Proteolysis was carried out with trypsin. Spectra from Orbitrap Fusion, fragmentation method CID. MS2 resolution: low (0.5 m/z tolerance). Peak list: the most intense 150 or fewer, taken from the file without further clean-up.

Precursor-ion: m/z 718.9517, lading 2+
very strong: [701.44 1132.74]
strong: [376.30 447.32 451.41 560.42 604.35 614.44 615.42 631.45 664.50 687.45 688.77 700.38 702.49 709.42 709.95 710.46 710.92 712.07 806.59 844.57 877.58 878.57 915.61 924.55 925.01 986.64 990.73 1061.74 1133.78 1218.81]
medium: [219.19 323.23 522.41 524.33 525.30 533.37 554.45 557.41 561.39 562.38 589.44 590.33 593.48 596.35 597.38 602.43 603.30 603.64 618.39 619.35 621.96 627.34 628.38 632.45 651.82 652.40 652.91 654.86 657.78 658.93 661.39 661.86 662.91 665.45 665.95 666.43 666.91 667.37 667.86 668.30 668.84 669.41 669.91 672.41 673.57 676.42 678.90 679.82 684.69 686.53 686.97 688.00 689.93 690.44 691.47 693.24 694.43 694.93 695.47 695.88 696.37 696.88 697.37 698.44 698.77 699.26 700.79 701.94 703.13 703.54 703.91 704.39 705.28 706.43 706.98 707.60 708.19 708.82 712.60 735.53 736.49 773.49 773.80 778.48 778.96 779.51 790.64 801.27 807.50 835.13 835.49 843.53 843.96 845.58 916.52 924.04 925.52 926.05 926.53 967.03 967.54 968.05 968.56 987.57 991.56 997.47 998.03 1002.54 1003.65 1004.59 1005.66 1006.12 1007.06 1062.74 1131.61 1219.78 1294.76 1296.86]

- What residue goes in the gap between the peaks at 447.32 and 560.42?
  Difference 113.10, in line with leucine or isoleucine (L/I) (residue mass 113.08).

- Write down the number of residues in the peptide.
  The peptide is 10 residues long.

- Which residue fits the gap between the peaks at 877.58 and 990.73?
  Spacing 113.15 -> leucine or isoleucine (L/I), residue mass 113.08.

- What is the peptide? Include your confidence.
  {"[iTRAQ8plex]-AAIAAAAAAK[iTRAQ8plex]": "very strong, 99%"}

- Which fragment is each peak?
  451.41 (y1 +K[iTRAQ8plex]); 522.41 (y2 +A); 593.48 (y3 +A); 664.50 (y4 +A); 735.53 (y5 +A); 806.59 (y6 +A); 877.58 (y7 +A); 990.73 (y8 +I); 1061.74 (y9 +A); 376.30 (b1 +[iTRAQ8plex]-A); 447.32 (b2 +A); 560.42 (b3 +I); 631.45 (b4 +A); 773.49 (b6 +AA); 844.57 (b7 +A); 915.61 (b8 +A); 986.64 (b9 +A); 709.95 (precursor-18^2); 632.45 (b4 M+1); 665.45 (y4 M+1); 736.49 (y5 M+1); 807.50 (y6 M+1); 845.58 (b7 M+1); 878.57 (y7 M+1); 916.52 (b8 M+1); 987.57 (b9 M+1); 991.56 (y8 M+1); 1062.74 (y9 M+1)

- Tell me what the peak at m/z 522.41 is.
  m/z: 522.41 | Ion: y2 | Description: the last 2 residues (AK), charge 1+

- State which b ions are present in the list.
  b1, b2, b3, b4, b6, b7, b8 and b9.

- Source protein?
  Large ribosomal subunit protein eL14 (Rpl14, Q63507), residues 148 to 157 (shared; other genes: 1).